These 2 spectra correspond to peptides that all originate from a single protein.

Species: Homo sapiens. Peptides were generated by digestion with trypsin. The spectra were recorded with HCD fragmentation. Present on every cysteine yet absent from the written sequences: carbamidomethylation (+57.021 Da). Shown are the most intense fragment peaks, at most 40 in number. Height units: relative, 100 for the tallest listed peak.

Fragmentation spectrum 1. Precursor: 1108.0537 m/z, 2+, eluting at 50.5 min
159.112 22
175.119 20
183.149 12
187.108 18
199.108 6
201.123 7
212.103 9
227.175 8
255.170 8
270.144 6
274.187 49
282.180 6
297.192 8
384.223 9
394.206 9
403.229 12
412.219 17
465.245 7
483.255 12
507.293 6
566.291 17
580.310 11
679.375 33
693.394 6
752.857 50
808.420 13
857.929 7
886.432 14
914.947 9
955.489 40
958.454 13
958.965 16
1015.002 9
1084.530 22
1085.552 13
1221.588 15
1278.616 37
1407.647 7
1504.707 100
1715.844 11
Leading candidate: SVLSGGPLPQ(deam)GHEFELYEVR
Reliability: 0.99
Ion assignments:
1504.707  y12
752.857  y12^2
274.187  y2
955.489  y7
1278.616  y10
679.375  y5
1084.530  y8
159.112  a2
175.119  y1
187.108  b2
566.291  y4
1221.588  y9
886.432  y15^2
808.420  y6
958.454  y17^2
403.229  y3
483.255  b6-18
580.310  b7-18
1015.002  y18^2
212.103  int(GGP)
914.947  y16^2
1407.647  y11
857.929  y14^2
201.123  int(LS)
282.180  b3-18
693.394  b8-18

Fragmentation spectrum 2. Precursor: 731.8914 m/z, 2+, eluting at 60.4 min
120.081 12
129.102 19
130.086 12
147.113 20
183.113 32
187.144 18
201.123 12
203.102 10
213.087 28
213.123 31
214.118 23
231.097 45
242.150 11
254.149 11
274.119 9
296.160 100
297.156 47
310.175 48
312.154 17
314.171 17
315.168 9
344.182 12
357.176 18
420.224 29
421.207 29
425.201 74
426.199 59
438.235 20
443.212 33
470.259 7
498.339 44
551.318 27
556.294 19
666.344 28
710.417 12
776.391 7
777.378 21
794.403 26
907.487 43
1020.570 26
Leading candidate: (ac)-AVTEILQDIQYK
Reliability: 0.99
Ion assignments:
296.160  b3-18
425.201  b4-18
310.175  y2
231.097  int(TE)
907.487  y7
443.212  b4
183.113  int(VT-18)
213.123  b2
421.207  y3-17
420.224  y3-18
213.087  int(TE-18)
666.344  y5
551.318  y4
1020.570  y8
794.403  y6
777.378  y6-17
438.235  y3
147.113  y1
129.102  y1-18
556.294  b5
357.176  int(LQD)
314.171  b3
130.086  y1-17
344.182  int(TEI)
201.123  int(VT)
242.150  int(LQ)
203.102  int(TE-28)
776.391  y6-18
470.259  int(ILQD)

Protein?
Carbonic anhydrase-related protein (CA8, P35219).

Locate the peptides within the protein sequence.
SVLSGGPLPQGHEFELYEVR (97-116), AVTEILQDIQYK (181-192).

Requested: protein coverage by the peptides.
32 of 290 residues, which is 11%.